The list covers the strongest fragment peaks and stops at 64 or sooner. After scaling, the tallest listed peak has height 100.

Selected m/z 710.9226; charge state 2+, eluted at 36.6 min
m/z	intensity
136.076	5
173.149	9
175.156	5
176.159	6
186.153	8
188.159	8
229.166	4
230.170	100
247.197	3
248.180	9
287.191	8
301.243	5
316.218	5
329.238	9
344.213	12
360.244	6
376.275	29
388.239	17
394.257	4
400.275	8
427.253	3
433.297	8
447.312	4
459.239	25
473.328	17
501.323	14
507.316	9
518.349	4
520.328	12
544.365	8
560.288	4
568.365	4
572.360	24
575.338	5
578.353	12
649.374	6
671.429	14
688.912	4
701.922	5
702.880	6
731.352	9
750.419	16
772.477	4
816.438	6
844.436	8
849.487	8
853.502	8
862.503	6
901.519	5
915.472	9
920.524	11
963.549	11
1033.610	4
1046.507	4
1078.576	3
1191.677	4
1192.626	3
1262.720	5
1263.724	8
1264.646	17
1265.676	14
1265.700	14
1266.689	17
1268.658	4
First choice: [TMT6plex]-GTIAVTESGK[TMT6plex] (99%)
Mods: a TMT 6/10/11-plex tag on the N-terminus and a TMT 6/10/11-plex tag on K10
Monoisotopic mass: 1419.8339 Da
Precursor error: -2.3 ppm
Explained intensity: 49%
Cleavages seen: 9 of 9
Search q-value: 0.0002
Protein: Plasminogen (LOC100702940, A0A669EAB8)
Taxon: Oreochromis niloticus
Neutral mass: 1419.831 Da
Residues whose order the peaks leave open: none
Identified fragments: 230.170 [intact tag] | 287.191 [b1] | 360.244 [a2] | 376.275 [y1] | 388.239 [b2] | 433.297 [y2] | 473.328 [a3] | 501.323 [b3] | 520.328 [y3] | 544.365 [a4] | 572.360 [b4] | 649.374 [y4] | 671.429 [b5] | 701.922 [parent-18(2+)] | 750.419 [y5] | 772.477 [b6] | 849.487 [y6] | 901.519 [b7] | 920.524 [y7] | 1033.610 [y8]
Likely also present: [TMT6plex]-NDTGGGIAMK[TMT6plex] (2+, m/z 711.39): 459.239 [b2] | 507.316 [y2] | 560.288 [b3] | 578.353 [y3] | 731.352 [b6] | 844.436 [b7] | 862.503 [y7] | 915.472 [b8] | 963.549 [y8] | 1046.507 [b9] | 1078.576 [y9]

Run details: Taxonomy: Oreochromis niloticus niloticus. The sample: fraction: 10. The sample was digested using trypsin. Run on Q Exactive, fragmented with HCD.